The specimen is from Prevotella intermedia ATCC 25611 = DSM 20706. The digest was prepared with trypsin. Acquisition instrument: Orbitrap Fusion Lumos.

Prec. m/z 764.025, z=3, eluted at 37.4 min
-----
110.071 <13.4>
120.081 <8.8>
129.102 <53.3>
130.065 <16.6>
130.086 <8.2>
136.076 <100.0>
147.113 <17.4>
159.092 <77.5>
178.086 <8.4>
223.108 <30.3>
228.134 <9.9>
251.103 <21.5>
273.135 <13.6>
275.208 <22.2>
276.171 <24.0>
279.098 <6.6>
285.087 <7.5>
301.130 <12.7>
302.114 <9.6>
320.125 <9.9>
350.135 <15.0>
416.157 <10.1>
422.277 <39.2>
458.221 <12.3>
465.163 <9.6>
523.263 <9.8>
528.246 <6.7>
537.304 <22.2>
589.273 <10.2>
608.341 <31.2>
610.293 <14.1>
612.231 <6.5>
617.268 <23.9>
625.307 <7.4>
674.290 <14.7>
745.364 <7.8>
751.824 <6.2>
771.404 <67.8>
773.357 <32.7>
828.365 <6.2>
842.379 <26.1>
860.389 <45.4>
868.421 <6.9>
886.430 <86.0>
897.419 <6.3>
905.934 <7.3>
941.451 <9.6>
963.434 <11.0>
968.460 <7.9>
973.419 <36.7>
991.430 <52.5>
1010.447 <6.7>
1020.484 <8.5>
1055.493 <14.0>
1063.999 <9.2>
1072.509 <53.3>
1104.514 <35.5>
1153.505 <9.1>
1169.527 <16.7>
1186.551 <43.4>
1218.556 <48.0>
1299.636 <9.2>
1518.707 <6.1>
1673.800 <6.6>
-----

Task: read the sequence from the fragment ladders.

The precursor is at m/z 764.025, its charge is 3+, and its neutral mass is 2289.053 Da.

y ladder as read from the C-terminus, with water plus a proton (19.018) as the base:
y1 147.113: +128.095 = K
y2 275.208: +128.095 = K
y3 422.277: +147.069 = F
y4 537.304: +115.027 = D
y5 608.341: +71.037 = A
y6 771.404: +163.063 = Y
y7 886.430: +115.026 = D
y8 1072.509: +186.079 = W
y9 1186.551: +114.042 = N
y10 1299.636: +113.085 = L/I
y(n) 1673.800: +374.164 = a gap that this step does not resolve
How far from the last y ion to MH+? 616.26 = a gap that this step does not resolve

b ions in order from the N-terminus, measured from a proton (1.007):
b2 251.103: +250.096 = maybe S + Y; order not shown
b(n) 617.268: +366.165 = a gap that this step does not resolve
b(n) 674.290: +57.022 = G
b(n) 773.357: +99.067 = V
b(n) 860.389: +87.032 = S
b(n) 991.430: +131.041 = M
b(n) 1104.514: +113.084 = L/I
b(n) 1218.556: +114.042 = N

Partial sequence: (250.096 Da)(366.165 Da)GVSMLNWDYADFKK. Mass does not tell L from I, so L stands for either.

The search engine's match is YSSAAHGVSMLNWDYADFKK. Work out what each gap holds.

- YS: calculated 250.095, observed 250.096
- SAAH: calculated 366.165, observed 366.165
Calculated mass 2289.052 Da; observed 2289.053 Da.

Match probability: 99%
Identified fragments: imm(Y) at 136.08, y7 at 886.43, imm(W) at 159.09, y6 at 771.40, y1-H2O at 129.10, y8 at 1072.51, b10 at 991.43, b12 at 1218.56, b9 at 860.39, y9 at 1186.55, y3 at 422.28, b10-H2O at 973.42, b11 at 1104.51, b8 at 773.36, y5 at 608.34, a2 at 223.11, b9-H2O at 842.38, int FK at 276.17, b6 at 617.27, y4 at 537.30, y2 at 275.21, b2 at 251.10, y1 at 147.11, y9-NH3 at 1169.53, int DYA at 350.14, b7 at 674.29, y8-NH3 at 1055.49, int NW-CO at 273.14, imm(H) at 110.07, int NW at 301.13, a10 at 963.43, a6 at 589.27, int NWD at 416.16, int LN at 228.13, b3-H2O at 320.13, y16²⁺ at 941.45, int WD at 302.11, int DYAD at 465.16, y10 at 1299.64, y19²⁺ at 1064.00, imm(F) at 120.08, y18²⁺ at 1020.48, y1-NH3 at 130.09, y17-NH3²⁺ at 968.46, a8 at 745.36, y15²⁺ at 905.93, y7-H2O at 868.42, y8-NH3²⁺ at 528.25, int DY at 279.10, y14 at 1673.80, y15-NH3²⁺ at 897.42, b14-NH3²⁺ at 751.82